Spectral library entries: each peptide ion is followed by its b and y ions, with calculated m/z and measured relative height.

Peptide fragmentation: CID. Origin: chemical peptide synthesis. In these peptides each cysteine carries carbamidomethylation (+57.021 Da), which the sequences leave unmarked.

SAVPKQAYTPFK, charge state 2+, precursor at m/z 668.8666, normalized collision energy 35
258.145  24 = b3
294.181  13 = y2
306.179  1 = b6^2
341.698  4 = b7^2
355.198  8 = b4
391.234  116 = y3
423.229  10 = b8^2
473.753  11 = b9^2
483.293  49 = b5
491.771  29 = y8^2
492.282  59 = y4
522.280  43 = b10^2
540.298  999 = y9^2
589.832  154 = y10^2
611.351  37 = b6
625.351  44 = y11^2
655.345  43 = y5
682.388  12 = b7
726.382  80 = y6
845.452  20 = b8
854.441  155 = y7
946.499  63 = b9
982.536  24 = y8
1043.552  5 = b10
1079.588  344 = y9
1178.657  11 = y10
1190.620  48 = b11

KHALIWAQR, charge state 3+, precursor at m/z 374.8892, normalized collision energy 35
152.092  3 = y2^2
169.103  25 = b3^2
175.119  304 = y1
187.611  143 = y3^2
225.645  69 = b4^2
266.161  46 = b2
280.651  867 = y4^2
282.187  697 = b5^2
303.178  334 = y2
337.193  255 = y5^2
337.198  255 = b3
375.227  1 = b6^2
393.735  23 = y6^2
410.745  234 = b7^2
429.253  32 = y7^2
450.282  329 = b4
474.774  34 = b8^2
497.783  107 = y8^2
560.294  999 = y4
563.366  562 = b5
673.378  43 = y5
749.446  43 = b6
786.462  1 = y6
820.483  6 = b7

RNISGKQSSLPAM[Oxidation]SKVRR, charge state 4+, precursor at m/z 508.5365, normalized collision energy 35
166.114  1 = y2^2
175.119  51 = y1
192.621  1 = b3^2
215.648  8 = y3^2
236.137  2 = b4^2
262.152  4 = b7^3
264.648  8 = b5^2
271.151  22 = b2
279.695  8 = y4^2
288.501  4 = y7^3
291.163  1 = b8^3
320.174  15 = b9^3
320.852  54 = y8^3
323.211  21 = y5^2
328.696  44 = b6^2
331.220  12 = y2
358.546  12 = y9^3
384.235  596 = b3
387.557  7 = y10^3
390.219  19 = b11^3
392.725  277 = b7^2
396.729  11 = y6^2
416.568  13 = y11^3
430.288  49 = y3
432.248  302 = y7^2
436.241  149 = b8^2
459.254  83 = y12^3
471.267  221 = b4
479.757  45 = b9^2
491.921  9 = b14^3
528.289  366 = b5
534.619  3 = b15^3
536.299  71 = b10^2
537.316  150 = y9^2
558.383  19 = y4
580.832  265 = y10^2
584.825  35 = b11^2
587.665  10 = y16^3
619.676  91 = b17^3
620.344  208 = b12^2
624.348  816 = y11^2
645.415  19 = y5
656.384  999 = b6
688.377  319 = y12^2
693.862  16 = b13^2
737.378  6 = b14^2
752.425  7 = y13^2
780.936  19 = y14^2
784.442  15 = b7
792.451  6 = y6
801.425  8 = b15^2
824.452  10 = y15^2
850.959  1 = b16^2
863.488  2 = y7
871.474  2 = b8
958.506  1 = b9
1071.591  6 = b10
1073.625  6 = y9

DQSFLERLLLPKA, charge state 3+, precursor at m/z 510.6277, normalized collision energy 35
158.105  1 = y3^2
214.647  3 = y4^2
218.150  10 = y2
244.093  100 = b2
271.189  4 = y5^2
315.203  68 = y3
331.125  20 = b3
405.782  32 = y7^2
428.287  110 = y4
438.714  28 = b7^2
470.303  95 = y8^2
478.193  26 = b4
495.256  53 = b8^2
526.845  123 = y9^2
541.371  57 = y5
551.798  57 = b9^2
591.277  19 = b5
600.379  144 = y10^2
608.340  42 = b10^2
643.895  999 = y11^2
654.455  14 = y6
656.867  8 = b11^2
707.924  21 = y12^2
720.320  16 = b6
720.914  16 = b12^2
810.556  1 = y7
876.421  5 = b7
939.599  1 = y8
989.505  7 = b8
1102.589  2 = b9
1199.751  1 = y10
1215.673  2 = b10

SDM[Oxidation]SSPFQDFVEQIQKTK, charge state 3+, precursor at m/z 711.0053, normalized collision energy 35
203.066  5 = b2
248.160  5 = y2
309.203  4 = y5^2
350.102  44 = b3
373.232  12 = y6^2
376.255  6 = y3
437.134  25 = b4
487.287  7 = y8^2
504.314  7 = y4
524.166  51 = b5
560.822  20 = y9^2
617.398  8 = y5
618.335  6 = y10^2
621.218  10 = b6
682.364  100 = y11^2
745.457  5 = y6
755.899  14 = y12^2
768.287  3 = b7
804.425  999 = y13^2
847.941  582 = y14^2
874.499  17 = y7
973.568  7 = y8
1011.372  3 = b9
1022.488  9 = y17^2
1235.663  2 = y10
1257.509  1 = b11
1386.552  2 = b12
1627.694  1 = b14

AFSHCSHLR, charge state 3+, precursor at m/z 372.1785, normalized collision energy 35
175.119  20 = y1
213.135  5 = y3^2
219.113  64 = b2
222.106  2 = b4^2
256.651  4 = y4^2
288.203  41 = y2
302.121  6 = b5^2
306.145  14 = b3
336.666  62 = y5^2
345.637  18 = b6^2
405.195  149 = y6^2
414.166  18 = b7^2
425.262  20 = y3
443.204  16 = b4
448.711  999 = y7^2
470.708  9 = b8^2
512.294  17 = y4
522.246  153 = y8^2
603.234  3 = b5
672.325  55 = y5
690.266  1 = b6
809.384  1 = y6
827.325  1 = b7

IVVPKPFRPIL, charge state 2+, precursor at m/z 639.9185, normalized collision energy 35
213.160  145 = b2
245.186  2 = y2
312.228  60 = b3
317.718  1 = b6^2
323.208  1 = y5^2
342.239  15 = y3
371.734  36 = y6^2
391.252  1 = b7^2
409.281  7 = b4
435.782  123 = y7^2
469.303  13 = b8^2
484.308  921 = y8^2
498.340  14 = y4
533.842  684 = y9^2
537.376  8 = b5
574.371  114 = b10^2
583.376  130 = y10^2
634.429  1 = b6
645.408  9 = y5
742.461  999 = y6
781.497  3 = b7
870.556  65 = y7
937.598  33 = b8
967.609  943 = y8
1034.651  2 = b9
1066.677  66 = y9
1147.735  4 = b10
1165.746  4 = y10

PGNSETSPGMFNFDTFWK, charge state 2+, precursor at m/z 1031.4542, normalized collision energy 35
333.192  54 = y2
356.156  32 = b4
480.261  35 = y3
485.199  83 = b5
581.308  155 = y4
586.247  41 = b6
618.281  8 = y9^2
673.279  129 = b7
695.318  19 = y11^2
696.335  94 = y5
770.332  37 = b8
789.358  54 = y13^2
827.353  22 = b9
843.404  92 = y6
853.880  41 = y14^2
897.396  20 = y15^2
954.417  22 = y16^2
957.446  184 = y7
958.393  184 = b10
982.928  39 = y17^2
1104.515  195 = y8
1105.462  143 = b11
1219.505  26 = b12
1235.555  47 = y9
1292.577  79 = y10
1366.573  18 = b13
1389.630  999 = y11
1476.662  238 = y12
1481.600  158 = b14
1577.709  214 = y13
1582.648  27 = b15
1706.752  23 = y14
1729.716  30 = b16
1793.784  17 = y15
1915.796  14 = b17

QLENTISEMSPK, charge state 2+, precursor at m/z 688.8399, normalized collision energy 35
242.150  74 = b2
244.166  161 = y2
331.198  431 = y3
339.660  58 = y6^2
371.193  85 = b3
396.202  37 = y7^2
462.238  188 = y4
485.235  45 = b4
503.747  77 = y9^2
568.269  105 = y10^2
586.283  47 = b5
591.281  216 = y5
678.313  999 = y6
699.367  99 = b6
786.399  31 = b7
791.397  429 = y7
892.444  301 = y8
915.442  49 = b8
1006.487  250 = y9
1046.482  128 = b9
1133.514  88 = b10
1135.530  308 = y10
1230.567  43 = b11
1248.614  36 = y11

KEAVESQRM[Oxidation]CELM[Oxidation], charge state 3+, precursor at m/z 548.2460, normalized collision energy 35
165.095  1 = b3^2
166.053  128 = y1
258.145  4 = b2
279.137  115 = y2
279.150  115 = b5^2
322.666  2 = b6^2
329.182  4 = b3
386.695  4 = b7^2
408.180  14 = y3
428.250  18 = b4
436.177  8 = y6^2
464.746  68 = b8^2
500.206  22 = y7^2
538.264  44 = b9^2
557.293  25 = b5
568.211  21 = y4
608.244  28 = y9^2
618.279  113 = b10^2
644.325  15 = b6
657.778  15 = y10^2
682.800  615 = b11^2
693.297  14 = y11^2
715.246  23 = y5
739.342  999 = b12^2
757.818  31 = y12^2
772.384  7 = b7
871.347  21 = y6
928.485  1 = b8
999.406  1 = y7
1075.520  1 = b9
1086.438  1 = y8
1215.480  1 = y9
1235.551  1 = b10
1314.549  1 = y10

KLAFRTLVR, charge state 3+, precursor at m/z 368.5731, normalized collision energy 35
157.115  1 = b3^2
175.119  12 = y1
194.139  1 = y3^2
242.186  3 = b2
244.663  1 = y4^2
274.187  5 = y2
308.700  5 = b5^2
313.223  1 = b3
322.714  2 = y5^2
359.224  5 = b6^2
387.271  5 = y3
396.248  23 = y6^2
415.766  1 = b7^2
431.767  503 = y7^2
460.292  1 = b4
465.300  8 = b8^2
488.309  999 = y8^2
488.319  999 = y4
830.525  1 = b7

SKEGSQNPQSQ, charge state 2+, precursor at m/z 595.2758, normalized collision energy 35
216.134  101 = b2
234.108  181 = y2
245.119  7 = b5^2
309.148  5 = b6^2
345.177  79 = b3
362.167  18 = y3
366.170  12 = b7^2
402.198  55 = b4
414.696  7 = b8^2
459.220  999 = y4
478.725  43 = b9^2
489.230  61 = b5
522.241  146 = b10^2
551.760  44 = y10^2
573.263  547 = y5
617.289  313 = b6
701.321  41 = y6
731.332  901 = b7
788.353  83 = y7
828.385  55 = b8
845.375  102 = y8
956.443  501 = b9
974.417  269 = y9
1043.475  350 = b10
1102.512  2 = y10

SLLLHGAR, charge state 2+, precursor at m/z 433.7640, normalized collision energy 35
175.119  55 = y1
201.123  376 = b2
220.622  152 = y4^2
246.156  25 = y2
277.164  141 = y5^2
282.679  3 = b5^2
303.178  408 = y3
311.190  1 = b6^2
314.207  544 = b3
333.706  999 = y6^2
346.708  4 = b7^2
390.248  98 = y7^2
427.292  52 = b4
440.236  825 = y4
553.320  726 = y5
564.350  194 = b5
621.372  24 = b6
666.405  543 = y6
692.409  41 = b7
779.489  1 = y7